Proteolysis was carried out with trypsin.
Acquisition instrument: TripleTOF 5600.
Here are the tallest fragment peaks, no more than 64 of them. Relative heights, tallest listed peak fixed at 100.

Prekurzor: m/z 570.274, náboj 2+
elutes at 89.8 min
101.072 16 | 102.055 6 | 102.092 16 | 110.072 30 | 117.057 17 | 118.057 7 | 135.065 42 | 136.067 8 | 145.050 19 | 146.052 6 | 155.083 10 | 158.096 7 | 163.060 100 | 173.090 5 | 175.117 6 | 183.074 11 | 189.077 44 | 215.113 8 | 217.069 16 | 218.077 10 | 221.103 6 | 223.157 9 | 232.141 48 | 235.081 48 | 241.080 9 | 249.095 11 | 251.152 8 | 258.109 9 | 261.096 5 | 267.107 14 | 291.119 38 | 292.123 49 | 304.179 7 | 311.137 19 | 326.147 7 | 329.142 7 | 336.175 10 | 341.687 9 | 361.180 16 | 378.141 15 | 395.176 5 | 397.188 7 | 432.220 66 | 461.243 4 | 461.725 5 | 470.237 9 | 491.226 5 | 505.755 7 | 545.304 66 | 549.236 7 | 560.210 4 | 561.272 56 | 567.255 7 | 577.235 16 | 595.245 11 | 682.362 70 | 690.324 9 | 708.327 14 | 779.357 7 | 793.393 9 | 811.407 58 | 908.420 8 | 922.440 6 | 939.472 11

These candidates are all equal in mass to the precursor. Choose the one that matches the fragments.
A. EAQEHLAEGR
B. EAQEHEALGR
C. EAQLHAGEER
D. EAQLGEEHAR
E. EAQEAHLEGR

A fits best.

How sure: 99%
Annotation: 175.117 = y1 +R, 232.141 = y2 +G, 361.180 = y3 +E, 432.220 = y4 +A, 545.304 = y5 +L, 682.362 = y6 +H, 341.687 = y6^2, 811.407 = y7 +E, 939.472 = y8 +Q, 470.237 = y8^2, 505.755 = y9^2 +A, 329.142 = b3 +EAQ, 595.245 = b5 +EH, 708.327 = b6 +L, 779.357 = b7 +A, 908.420 = b8 +E, 215.113 = y2-17, 793.393 = y7-18, 922.440 = y8-17, 461.725 = y8-17^2, 183.074 = b2-18, 311.137 = b3-18, 577.235 = b5-18, 690.324 = b6-18, 102.055 = a1, 173.090 = a2, 567.255 = a5, 561.272 = p-18^2, 223.157 = internal HL-28, 251.152 = internal HL, 258.109 = internal QE, 267.107 = internal EH, 101.072 = Imm-Q, 110.072 = Imm-H